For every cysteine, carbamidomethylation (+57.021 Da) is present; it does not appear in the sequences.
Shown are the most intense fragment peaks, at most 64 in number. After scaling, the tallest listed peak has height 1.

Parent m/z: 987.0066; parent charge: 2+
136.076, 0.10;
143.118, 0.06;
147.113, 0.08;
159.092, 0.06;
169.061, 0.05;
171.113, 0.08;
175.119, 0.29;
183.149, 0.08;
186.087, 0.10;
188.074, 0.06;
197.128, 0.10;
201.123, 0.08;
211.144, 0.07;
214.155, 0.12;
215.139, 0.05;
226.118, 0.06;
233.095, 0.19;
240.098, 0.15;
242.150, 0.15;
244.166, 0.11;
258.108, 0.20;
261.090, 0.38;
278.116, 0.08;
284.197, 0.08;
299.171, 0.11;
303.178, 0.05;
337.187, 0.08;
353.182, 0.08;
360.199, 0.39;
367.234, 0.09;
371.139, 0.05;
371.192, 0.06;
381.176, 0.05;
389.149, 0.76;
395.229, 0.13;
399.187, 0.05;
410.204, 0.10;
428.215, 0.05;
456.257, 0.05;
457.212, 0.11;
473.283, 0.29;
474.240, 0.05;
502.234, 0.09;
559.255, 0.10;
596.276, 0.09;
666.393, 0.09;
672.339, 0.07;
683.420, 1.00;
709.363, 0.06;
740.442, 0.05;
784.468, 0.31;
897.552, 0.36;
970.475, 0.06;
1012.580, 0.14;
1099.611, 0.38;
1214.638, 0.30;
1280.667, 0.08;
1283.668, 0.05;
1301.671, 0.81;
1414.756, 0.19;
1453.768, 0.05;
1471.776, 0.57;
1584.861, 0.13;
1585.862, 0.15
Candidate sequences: {"MEQLGLSDSDLTPILGQR": "confident, 99%"}
PTMs: none | Molecular formula: C83H141N23O30S | Precursor error: +2.6 ppm | Intensity explained: 85% | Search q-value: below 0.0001 | Stretches of unproven order: M1-E2, P13-I14
Assigned peaks: y1+ (175.119), y2+ (303.178), y3+ (360.199), y4+ (473.283), y6+ (683.420), y7+ (784.468), y8+ (897.552), y9+ (1012.580), y10+ (1099.611), y11+ (1214.638), y12+ (1301.671), y13+ (1414.756), y14+ (1471.776), y15+ (1584.861), b2+ (261.090), b3+ (389.149), b4+ (502.234), b5+ (559.255), b6+ (672.339), y4-NH3+ (456.257), y6-NH3+ (666.393), y12-H2O+ (1283.668), y14-H2O+ (1453.768), b3-H2O+ (371.139), a2+ (233.095), a4+ (474.240), int. LG-CO (143.118), int. LG (171.113), int. PI-CO (183.149), int. GQ (186.087), int. LT-H2O (197.128), int. LS (201.123), int. PI (211.144), int. QL-CO (214.155), int. LT (215.139), int. EQ-H2O (240.098), int. QL (242.150), int. EQ (258.108), int. LGL (284.197), int. QLG (299.171), int. EQL-H2O (353.182), int. EQL (371.192), int. EQLG (428.215), y15+ M+1 (1585.862)

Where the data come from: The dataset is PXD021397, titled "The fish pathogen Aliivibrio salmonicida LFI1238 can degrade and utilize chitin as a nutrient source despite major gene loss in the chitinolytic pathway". Organism of origin: Aliivibrio salmonicida LFI1238. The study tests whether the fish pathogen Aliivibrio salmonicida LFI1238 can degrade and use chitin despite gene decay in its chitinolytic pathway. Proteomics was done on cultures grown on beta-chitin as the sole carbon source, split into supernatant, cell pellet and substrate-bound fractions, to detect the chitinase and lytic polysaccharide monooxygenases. Conditions of this sample: strain: LFI1238; medium: minimal medium with 1% beta-chitin as sole carbon source; time: mid-exponential phase. Peptides were generated by digestion with trypsin. Acquisition: HCD on Q Exactive.